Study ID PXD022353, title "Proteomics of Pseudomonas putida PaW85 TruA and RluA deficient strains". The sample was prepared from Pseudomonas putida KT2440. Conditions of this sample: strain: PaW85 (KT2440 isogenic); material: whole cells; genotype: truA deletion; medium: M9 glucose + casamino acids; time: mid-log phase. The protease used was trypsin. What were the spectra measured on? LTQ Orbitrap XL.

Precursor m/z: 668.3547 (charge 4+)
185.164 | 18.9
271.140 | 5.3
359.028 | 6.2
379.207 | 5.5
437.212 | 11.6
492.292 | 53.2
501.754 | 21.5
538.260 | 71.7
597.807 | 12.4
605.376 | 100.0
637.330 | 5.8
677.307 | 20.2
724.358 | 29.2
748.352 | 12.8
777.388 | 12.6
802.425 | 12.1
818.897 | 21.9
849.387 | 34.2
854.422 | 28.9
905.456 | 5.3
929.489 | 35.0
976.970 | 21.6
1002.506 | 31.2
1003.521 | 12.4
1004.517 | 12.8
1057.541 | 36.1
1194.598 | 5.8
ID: HGLALLLGSTAN[Deamidated]DVLHGAPC[Carbamidomethyl]DVLAVR
Confidence: 85%
Share of listed intensity explained: 50% | Protein: Universal stress protein (PP_2132, Q88L05) | Precursor neutral mass: 2669.390 Da | Order not shown by the fragments: H1-A4, G8-T10, N12-L15, G17-A18, P19-R26
Peak labels: 605.376 b_6, 492.292 b_5, 1057.541 y_10, 929.489 y_8, 854.422 y_16(2+), 818.897 y_15(2+), 976.970 y_19(2+), 597.807 y_11(2+), 1194.598 y_11, 379.207 b_4